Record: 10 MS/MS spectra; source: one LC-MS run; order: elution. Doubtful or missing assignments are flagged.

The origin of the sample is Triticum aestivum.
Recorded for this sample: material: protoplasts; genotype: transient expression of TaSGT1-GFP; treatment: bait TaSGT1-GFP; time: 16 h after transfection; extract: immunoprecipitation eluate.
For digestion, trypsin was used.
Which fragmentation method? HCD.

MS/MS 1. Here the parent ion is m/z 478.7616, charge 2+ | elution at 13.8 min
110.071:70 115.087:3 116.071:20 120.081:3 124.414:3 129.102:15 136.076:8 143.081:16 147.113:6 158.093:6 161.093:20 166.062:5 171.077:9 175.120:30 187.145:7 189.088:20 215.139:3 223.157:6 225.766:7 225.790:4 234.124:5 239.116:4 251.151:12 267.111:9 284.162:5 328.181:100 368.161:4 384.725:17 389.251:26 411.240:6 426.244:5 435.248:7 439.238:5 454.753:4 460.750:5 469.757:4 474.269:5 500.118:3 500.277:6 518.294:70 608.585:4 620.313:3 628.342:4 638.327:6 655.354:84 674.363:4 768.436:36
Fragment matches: 175.120 (y1), 389.251 (y3), 518.294 (y4), 655.354 (y5), 328.181 (y5^2), 768.436 (y6), 384.725 (y6^2), 435.248 (y7^2), 189.088 (b2), 439.238 (b4), 158.093 (y1-NH3), 500.277 (y4-H2O), 638.327 (y5-NH3), 426.244 (y7-H2O^2), 171.077 (b2-H2O), 284.162 (b3-H2O), 161.093 (a2), 469.757 (precursor-H2O^2), 187.145 (internal TL-CO), 215.139 (internal TL), 223.157 (internal LH-CO), 239.116 (internal HE-CO), 251.151 (internal LH), 267.111 (internal HE), 110.071 (imm. H)
Matches:
1. STLHETIR, strong, 95%

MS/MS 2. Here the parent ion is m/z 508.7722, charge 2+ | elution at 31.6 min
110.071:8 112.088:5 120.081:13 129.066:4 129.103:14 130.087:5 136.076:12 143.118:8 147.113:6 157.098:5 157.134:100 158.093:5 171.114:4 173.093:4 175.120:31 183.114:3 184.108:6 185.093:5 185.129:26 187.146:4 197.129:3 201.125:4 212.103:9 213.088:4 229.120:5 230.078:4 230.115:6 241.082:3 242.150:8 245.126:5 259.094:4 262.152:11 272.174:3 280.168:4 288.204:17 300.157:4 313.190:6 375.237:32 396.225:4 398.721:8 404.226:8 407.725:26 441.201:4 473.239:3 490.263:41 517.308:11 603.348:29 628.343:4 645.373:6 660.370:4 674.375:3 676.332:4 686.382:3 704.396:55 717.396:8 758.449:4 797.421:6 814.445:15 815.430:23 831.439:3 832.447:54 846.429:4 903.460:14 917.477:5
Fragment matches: 175.120 (y1), 288.204 (y2), 490.263 (y4), 603.348 (y5), 717.396 (y6), 903.460 (y8), 185.129 (b2), 300.157 (b3), 158.093 (y1-NH3), 473.239 (y4-NH3), 157.134 (a2), 112.088 (imm. R-NH3)
Matches:
1. IADNLSDLR, strong, 95%

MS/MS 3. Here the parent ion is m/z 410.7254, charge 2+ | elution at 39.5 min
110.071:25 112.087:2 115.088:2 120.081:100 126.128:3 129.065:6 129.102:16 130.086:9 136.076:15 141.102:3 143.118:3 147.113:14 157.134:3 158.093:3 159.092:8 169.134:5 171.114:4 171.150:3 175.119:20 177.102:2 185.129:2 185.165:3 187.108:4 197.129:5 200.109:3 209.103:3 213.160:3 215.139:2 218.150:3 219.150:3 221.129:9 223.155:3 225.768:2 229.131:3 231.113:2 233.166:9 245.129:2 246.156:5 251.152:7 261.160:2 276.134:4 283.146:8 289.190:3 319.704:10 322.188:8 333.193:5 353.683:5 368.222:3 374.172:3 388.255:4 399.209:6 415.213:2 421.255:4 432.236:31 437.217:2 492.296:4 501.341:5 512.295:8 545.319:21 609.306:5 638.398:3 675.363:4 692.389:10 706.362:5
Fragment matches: 175.119 (y1), 246.156 (y2), 432.236 (y3), 545.319 (y4), 692.389 (y5), 129.065 (b2), 276.134 (b3), 158.093 (y1-NH3), 229.131 (y2-NH3), 415.213 (y3-NH3), 675.363 (y5-NH3), 233.166 (internal FL-CO), 261.160 (internal FL), 112.087 (imm. R-NH3), 120.081 (imm. F), 159.092 (imm. W)
Matches:
1. GAFLWAR, strong, 85%
2. something unlisted, very weak, 15%

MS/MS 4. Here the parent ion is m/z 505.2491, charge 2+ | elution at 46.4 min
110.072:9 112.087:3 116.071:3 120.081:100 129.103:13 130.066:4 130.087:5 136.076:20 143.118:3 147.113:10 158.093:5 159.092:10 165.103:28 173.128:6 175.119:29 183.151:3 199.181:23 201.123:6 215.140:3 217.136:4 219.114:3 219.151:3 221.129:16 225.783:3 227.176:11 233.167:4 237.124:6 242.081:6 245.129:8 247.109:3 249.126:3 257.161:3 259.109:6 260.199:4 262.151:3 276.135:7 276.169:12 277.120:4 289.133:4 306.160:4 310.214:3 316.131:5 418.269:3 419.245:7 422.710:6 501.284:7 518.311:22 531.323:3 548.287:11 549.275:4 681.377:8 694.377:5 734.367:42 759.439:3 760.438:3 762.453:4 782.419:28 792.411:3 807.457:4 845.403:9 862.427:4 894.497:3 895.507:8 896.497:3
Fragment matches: 175.119 (y1), 306.160 (y2), 419.245 (y3), 548.287 (y4), 734.367 (y5), 862.427 (y6), 276.135 (b2), 158.093 (y1-NH3), 289.133 (y2-NH3), 845.403 (y6-NH3), 422.710 (y6-H2O^2), 259.109 (b2-NH3), 316.131 (internal WE), 112.087 (imm. R-NH3), 120.081 (imm. F), 159.092 (imm. W)
Matches:
1. FQWEIMR, strong, 95%

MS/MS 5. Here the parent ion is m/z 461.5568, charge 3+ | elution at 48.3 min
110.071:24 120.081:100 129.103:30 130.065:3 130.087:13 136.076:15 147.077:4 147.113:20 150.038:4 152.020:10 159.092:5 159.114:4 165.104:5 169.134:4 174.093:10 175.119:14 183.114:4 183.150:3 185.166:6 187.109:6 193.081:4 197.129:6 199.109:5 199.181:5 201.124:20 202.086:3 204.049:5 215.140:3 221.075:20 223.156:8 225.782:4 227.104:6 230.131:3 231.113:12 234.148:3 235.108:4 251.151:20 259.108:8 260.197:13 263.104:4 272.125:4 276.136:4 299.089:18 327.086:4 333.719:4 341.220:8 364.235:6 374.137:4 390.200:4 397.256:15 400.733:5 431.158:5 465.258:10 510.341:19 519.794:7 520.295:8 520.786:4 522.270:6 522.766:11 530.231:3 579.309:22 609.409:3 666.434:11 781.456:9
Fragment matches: -
Matches: unknown

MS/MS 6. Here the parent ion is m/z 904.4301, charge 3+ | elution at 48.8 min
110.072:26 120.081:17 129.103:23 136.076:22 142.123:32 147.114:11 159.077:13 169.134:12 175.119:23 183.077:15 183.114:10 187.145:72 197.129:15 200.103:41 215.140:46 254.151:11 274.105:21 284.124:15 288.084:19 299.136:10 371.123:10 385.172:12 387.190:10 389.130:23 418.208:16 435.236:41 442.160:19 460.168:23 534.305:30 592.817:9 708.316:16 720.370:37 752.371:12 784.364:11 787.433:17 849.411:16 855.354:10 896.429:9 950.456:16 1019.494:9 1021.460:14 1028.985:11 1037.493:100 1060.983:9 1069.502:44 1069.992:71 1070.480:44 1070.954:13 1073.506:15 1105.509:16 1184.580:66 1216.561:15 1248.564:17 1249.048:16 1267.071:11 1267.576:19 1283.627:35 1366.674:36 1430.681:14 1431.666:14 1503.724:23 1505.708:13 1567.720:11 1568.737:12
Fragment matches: -
Matches: not identified
Some peaks fit a peptide that may have been co-isolated: ITGDDAPGETWHM[+15.9949]VFSTEGEVPYR [z=3] - 175.119 (y1), 215.140 (b2), 387.190 (b4), 435.236 (y3), 534.305 (y4), 720.370 (y6), 849.411 (y7), 950.456 (y8), 1037.493 (y9), 1283.627 (y11), 1567.720 (y13)

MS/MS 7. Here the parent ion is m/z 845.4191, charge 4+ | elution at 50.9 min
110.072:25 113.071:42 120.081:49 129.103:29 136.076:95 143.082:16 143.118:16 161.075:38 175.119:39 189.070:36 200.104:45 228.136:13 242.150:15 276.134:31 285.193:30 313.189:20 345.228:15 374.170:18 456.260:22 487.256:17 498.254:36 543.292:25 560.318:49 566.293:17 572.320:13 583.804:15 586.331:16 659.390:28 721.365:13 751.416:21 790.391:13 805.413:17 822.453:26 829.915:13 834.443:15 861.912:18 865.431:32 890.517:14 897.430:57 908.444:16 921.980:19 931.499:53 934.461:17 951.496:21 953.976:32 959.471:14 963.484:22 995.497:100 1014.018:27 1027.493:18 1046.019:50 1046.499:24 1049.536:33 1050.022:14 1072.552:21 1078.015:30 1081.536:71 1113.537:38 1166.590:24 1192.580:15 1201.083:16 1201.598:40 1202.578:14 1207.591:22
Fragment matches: -
Matches: unknown

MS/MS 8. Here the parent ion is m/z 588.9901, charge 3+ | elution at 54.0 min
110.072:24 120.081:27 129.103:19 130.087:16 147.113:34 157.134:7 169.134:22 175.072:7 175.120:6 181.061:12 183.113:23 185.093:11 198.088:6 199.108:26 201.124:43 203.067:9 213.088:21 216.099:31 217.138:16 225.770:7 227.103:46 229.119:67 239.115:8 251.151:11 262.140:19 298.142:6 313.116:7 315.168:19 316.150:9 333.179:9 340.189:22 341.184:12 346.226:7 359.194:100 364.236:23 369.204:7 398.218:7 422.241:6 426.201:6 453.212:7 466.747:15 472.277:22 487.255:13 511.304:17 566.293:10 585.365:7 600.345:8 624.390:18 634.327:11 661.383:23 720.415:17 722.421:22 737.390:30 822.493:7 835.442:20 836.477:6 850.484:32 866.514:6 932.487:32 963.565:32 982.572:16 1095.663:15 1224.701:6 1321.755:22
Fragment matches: -
Matches: none found

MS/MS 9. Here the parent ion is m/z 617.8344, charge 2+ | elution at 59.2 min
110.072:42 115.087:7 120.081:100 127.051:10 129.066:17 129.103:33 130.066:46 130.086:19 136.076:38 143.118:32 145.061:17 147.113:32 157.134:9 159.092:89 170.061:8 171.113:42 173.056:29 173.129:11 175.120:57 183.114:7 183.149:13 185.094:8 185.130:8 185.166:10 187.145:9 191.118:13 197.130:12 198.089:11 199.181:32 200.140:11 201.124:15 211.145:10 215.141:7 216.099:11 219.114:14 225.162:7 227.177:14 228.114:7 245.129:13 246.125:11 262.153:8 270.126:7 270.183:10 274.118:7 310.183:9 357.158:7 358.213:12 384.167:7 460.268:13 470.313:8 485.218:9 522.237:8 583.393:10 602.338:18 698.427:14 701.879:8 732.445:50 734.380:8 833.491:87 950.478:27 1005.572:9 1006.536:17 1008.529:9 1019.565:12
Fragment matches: 175.120 (y1), 262.153 (y2), 310.183 (y5^2), 732.445 (y6), 833.491 (y7), 1019.565 (y8), 129.066 (b2), 216.099 (b3), 358.213 (y3-NH3), 602.338 (y5-NH3), 198.089 (b3-H2O), 384.167 (b4-H2O), 485.218 (b5-H2O), 127.051 (internal GS-H2O), 145.061 (internal GS), 173.129 (internal LS-CO), 183.114 (internal LS-H2O), 183.149 (internal LP-CO), 187.145 (internal TL-CO), 197.130 (internal TL-H2O), 201.124 (internal LS), 211.145 (internal LP), 215.141 (internal TL), 245.129 (internal PF), 246.125 (internal SW-CO), 274.118 (internal SW), 120.081 (imm. F), 159.092 (imm. W)
Matches:
1. AGSWTLPFLSR, strong, 95%

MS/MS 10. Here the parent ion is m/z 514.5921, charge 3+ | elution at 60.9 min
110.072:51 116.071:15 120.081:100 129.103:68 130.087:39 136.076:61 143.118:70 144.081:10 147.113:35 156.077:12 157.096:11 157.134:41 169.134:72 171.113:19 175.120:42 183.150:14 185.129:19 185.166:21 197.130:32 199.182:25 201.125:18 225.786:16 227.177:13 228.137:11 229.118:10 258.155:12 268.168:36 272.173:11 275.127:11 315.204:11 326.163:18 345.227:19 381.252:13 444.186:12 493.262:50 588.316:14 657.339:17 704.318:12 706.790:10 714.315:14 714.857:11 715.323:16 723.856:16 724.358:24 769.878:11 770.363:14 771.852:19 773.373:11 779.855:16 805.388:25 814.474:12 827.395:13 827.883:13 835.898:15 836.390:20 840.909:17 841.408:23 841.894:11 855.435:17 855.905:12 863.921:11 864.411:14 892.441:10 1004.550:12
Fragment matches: -
Matches: unidentified